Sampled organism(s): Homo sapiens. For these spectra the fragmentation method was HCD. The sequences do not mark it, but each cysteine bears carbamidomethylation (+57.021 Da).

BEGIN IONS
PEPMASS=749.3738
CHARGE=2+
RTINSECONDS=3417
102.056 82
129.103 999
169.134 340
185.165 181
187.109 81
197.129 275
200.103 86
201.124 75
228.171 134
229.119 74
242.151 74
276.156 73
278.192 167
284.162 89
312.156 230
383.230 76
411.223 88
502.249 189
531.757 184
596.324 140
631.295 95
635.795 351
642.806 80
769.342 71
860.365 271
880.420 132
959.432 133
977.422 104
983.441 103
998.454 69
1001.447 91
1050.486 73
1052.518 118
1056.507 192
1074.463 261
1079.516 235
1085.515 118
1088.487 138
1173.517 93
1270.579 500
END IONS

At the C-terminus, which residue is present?
Lysine (K).

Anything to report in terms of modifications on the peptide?
No, nothing to report.

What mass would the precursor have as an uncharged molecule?
It is 1496.733 Da, since (m/z − 1.00728) × 2 gives that value.

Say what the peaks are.
- y2+, 276.156
- y4+, 502.249
- y5+, 631.295
- y8+, 860.365
- y9+, 959.432
- y10+, 1074.463
- y12+, 1270.579
- y12++, 635.795
- b2+, 228.171
- y1-H2O+, 129.103
- int PVD, 312.156
- int PVDV, 411.223
- imm(E), 102.056

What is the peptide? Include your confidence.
{"VKPVDVGGDEPEEK": "99%"}

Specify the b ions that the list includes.
b2.

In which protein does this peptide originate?
Nuclear autoantigenic sperm protein (NASP, P49321), residues 304 to 317.